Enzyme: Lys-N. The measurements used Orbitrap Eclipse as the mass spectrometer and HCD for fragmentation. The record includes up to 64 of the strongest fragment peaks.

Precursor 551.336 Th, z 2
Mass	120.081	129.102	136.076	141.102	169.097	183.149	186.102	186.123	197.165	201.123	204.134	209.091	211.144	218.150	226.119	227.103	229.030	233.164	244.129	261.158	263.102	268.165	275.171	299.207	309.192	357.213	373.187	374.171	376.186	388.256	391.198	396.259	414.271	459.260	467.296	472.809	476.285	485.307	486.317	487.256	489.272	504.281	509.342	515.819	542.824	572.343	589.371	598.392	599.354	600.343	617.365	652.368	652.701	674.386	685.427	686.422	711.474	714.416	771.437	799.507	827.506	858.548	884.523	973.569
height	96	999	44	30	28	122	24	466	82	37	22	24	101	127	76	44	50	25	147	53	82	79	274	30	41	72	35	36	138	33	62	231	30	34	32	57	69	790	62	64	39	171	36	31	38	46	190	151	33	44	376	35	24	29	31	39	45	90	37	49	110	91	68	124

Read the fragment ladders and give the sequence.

Neutral mass 1100.657 Da (precursor m/z 551.336, 2+).

In the y series, reading runs from the C-terminus and begins at water plus a proton (19.018):
y2 218.150: +199.132 = maybe A + K; order not shown
y3 275.171: +57.021 = G
y4 388.256: +113.085 = L/I
y5 485.307: +97.051 = P
y6 598.392: +113.085 = L/I
y7 711.474: +113.082 = L/I
y8 858.548: +147.074 = F
y9 973.569: +115.021 = D
The whole peptide (MH+) lies 128.10 above the last y ion, matching K

b series, read from the N-terminus, beginning at a proton (1.007):
b2 244.129: +243.122 = maybe D + K, or R + S; order not shown
b3 391.198: +147.069 = F
b4 504.281: +113.083 = L/I
b5 617.365: +113.084 = L/I
b6 714.416: +97.051 = P
b7 827.506: +113.090 = L/I
b8 884.523: +57.017 = G
The gap from the last b ion to the whole peptide (MH+, less water) is 199.13, which corresponds to maybe A + K; order not shown

Reading, N- to C-terminus: KDFLLPLG(199.132 Da) (unresolved stretches are given as masses). L stands for leucine or isoleucine, which have the same mass.

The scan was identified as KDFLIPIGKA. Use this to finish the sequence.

KA weighs 199.132, for the gap of 199.132.
Total: 1100.659 Da calculated, 1100.657 Da from the precursor.

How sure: 0.99
Peak annotations: Imm-F 120.081, int IP-CO 183.149, int GK 186.123, y2-NH3 201.123, int IP 211.144, y2 218.150, b2-H2O 226.119, b2-NH3 227.103, int FL-CO 233.164, b2 244.129, int FL 261.158, int DF 263.102, int PIG 268.165, y3 275.171, int IGK 299.207, b3-H2O 373.187, b3-NH3 374.171, int DFL 376.186, y4 388.256, b3 391.198, int PIGK 396.259, a4 476.285, y5 485.307, b4-NH3 487.256, int DFLI 489.272, b4 504.281, parent-NH3++ 542.824, a5 589.371, y6 598.392, b5-H2O 599.354, b5-NH3 600.343, b5 617.365, a6 686.422, y7 711.474, b6 714.416, a7 799.507, b7 827.506, y8 858.548, b8 884.523, y9 973.569